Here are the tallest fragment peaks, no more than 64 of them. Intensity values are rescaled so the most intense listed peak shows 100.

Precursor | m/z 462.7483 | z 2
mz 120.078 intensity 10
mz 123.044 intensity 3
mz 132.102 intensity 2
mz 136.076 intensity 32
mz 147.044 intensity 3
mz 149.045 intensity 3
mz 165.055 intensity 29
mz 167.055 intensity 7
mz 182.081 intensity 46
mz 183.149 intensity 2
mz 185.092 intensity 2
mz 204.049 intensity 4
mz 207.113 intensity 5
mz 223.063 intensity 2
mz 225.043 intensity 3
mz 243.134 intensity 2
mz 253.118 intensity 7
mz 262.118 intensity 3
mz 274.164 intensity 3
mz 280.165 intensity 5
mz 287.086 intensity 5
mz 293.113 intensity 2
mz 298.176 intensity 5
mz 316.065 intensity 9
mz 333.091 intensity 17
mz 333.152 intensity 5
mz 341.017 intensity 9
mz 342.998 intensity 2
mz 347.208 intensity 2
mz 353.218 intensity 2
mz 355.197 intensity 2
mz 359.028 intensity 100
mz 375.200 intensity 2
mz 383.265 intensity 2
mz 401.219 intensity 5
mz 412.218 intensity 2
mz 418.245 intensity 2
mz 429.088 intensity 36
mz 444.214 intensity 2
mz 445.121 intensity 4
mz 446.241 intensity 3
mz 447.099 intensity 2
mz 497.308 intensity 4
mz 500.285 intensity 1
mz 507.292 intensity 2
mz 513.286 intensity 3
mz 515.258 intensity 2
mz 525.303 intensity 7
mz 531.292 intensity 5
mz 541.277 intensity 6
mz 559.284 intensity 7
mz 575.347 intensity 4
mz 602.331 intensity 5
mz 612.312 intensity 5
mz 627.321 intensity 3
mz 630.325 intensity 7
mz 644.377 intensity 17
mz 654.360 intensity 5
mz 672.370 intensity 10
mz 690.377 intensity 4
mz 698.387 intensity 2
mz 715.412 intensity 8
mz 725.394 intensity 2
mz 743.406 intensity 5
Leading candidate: LPSLGGFAY (prob. 0.99)
Mods: none; Calculated mass: 923.4753 Da; Precursor mass error: +7.3 ppm; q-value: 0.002
Peak annotations: 182.081 is y1 +Y, 253.118 is y2 +A, 298.176 is b3 +LPS, 525.303 is b6 +LGG, 672.370 is b7 +F, 743.406 is b8 +A, 280.165 is b3-H2O, 507.292 is b6-H2O, 654.360 is b7-H2O, 725.394 is b8-H2O, 183.149 is a2, 497.308 is a6, 644.377 is a7, 715.412 is a8, 262.118 is internal GGF, 355.197 is internal PSLG, 375.200 is internal LGGF, 412.218 is internal PSLGG, 559.284 is internal PSLGGF, 136.076 is immonium Y

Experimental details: Material from Homo sapiens was analysed. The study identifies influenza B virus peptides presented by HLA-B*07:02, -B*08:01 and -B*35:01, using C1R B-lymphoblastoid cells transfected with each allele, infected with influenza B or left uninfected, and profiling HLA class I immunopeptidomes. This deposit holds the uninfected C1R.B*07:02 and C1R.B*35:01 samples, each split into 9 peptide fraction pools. Sample details: strain: C1R.B*35:01; material: B-lymphoblastoid cells; genotype: transfected with HLA-B*35:01; treatment: uninfected; extract: HLA class I peptides immunopurified with W6/32 antibody; fraction: pool 8. The peptides were not produced by a protease digestion step. Measured on Q Exactive.